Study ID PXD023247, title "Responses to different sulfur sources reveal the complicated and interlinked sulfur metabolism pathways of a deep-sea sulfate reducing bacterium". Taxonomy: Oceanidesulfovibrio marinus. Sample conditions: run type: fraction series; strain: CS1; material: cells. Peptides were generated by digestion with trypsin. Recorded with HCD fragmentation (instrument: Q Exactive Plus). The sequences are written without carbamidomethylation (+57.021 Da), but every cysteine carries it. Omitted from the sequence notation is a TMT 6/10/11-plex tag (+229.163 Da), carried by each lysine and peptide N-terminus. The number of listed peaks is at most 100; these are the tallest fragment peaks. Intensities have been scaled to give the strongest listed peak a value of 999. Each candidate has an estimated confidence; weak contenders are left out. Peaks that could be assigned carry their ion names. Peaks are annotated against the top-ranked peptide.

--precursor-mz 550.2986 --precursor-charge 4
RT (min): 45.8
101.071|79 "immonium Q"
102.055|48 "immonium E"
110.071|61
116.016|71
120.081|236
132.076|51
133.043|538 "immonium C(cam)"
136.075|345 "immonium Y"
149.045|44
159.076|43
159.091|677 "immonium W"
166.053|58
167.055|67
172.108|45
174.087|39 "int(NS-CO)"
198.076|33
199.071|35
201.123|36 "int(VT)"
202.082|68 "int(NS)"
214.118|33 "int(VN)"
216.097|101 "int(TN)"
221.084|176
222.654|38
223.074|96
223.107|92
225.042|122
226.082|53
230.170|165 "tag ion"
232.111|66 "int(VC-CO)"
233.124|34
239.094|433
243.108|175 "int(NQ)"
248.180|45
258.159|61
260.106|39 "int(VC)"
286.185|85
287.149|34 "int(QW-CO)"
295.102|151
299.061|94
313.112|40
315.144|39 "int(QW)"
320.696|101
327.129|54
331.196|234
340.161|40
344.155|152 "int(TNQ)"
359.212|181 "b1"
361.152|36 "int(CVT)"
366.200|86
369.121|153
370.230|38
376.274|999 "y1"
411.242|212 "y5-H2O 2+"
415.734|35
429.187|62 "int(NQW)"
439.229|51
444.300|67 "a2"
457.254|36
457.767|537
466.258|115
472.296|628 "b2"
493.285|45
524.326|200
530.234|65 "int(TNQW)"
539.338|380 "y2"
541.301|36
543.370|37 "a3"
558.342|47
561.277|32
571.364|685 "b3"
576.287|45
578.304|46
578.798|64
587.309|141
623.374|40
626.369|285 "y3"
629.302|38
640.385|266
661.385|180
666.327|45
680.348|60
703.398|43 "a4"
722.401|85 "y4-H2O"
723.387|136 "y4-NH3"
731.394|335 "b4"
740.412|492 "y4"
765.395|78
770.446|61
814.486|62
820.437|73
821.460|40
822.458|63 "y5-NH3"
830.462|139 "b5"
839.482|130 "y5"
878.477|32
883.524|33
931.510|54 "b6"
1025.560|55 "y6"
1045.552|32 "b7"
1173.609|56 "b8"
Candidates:
- EIVCVTNQWVNSYK, almost certain, 99%
Mass error: +2.1 ppm
Explained intensity: 59%
Cleavages seen: 13 of 13
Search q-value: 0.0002
Protein's organism: Oceanidesulfovibrio marinus
Neutral mass: 2197.165 Da